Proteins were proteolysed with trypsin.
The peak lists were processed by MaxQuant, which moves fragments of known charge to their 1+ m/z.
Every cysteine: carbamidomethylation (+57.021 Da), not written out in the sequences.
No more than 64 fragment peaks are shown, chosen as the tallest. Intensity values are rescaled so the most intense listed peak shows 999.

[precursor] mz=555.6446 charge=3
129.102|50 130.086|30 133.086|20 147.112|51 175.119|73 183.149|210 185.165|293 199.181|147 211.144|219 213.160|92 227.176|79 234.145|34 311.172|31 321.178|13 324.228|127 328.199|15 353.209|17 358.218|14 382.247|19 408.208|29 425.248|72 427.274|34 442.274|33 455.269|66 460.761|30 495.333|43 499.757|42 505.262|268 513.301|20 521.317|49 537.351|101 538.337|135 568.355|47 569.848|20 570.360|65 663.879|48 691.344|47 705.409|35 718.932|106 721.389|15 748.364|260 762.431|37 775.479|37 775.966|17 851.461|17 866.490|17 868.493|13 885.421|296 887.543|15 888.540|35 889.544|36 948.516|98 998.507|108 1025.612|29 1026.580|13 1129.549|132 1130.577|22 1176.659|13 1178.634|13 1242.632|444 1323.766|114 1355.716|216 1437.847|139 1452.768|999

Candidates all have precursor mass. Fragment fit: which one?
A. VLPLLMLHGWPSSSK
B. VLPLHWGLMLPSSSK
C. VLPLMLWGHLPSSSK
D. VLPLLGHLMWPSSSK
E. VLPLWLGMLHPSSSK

Answer: A
In terms of matched b and y ions, the counts are 15 for A, 9 for B, 11 for C, 11 for D and 9 for E.

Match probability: 99%
Fragment ions:
mz,ion
1452.768,y13
1242.632,y11
885.421,y8
185.165,a2
505.262,y5
748.364,y7
211.144,int(LP)
1355.716,y12
183.149,int(LP-CO)
199.181,int(LL-CO)
1129.549,y10
324.228,int(LPL)
998.507,y9
213.160,b2
227.176,int(LL)
455.269,int(PLLM)
147.112,y1
129.102,y1-H2O
663.879,b12-H2O++
691.344,y6
568.355,int(PLLML)
499.757,y9++
705.409,int(PLLMLH)
234.145,y2
130.086,y1-NH3
408.208,y4
358.218,int(LLM)
321.178,y3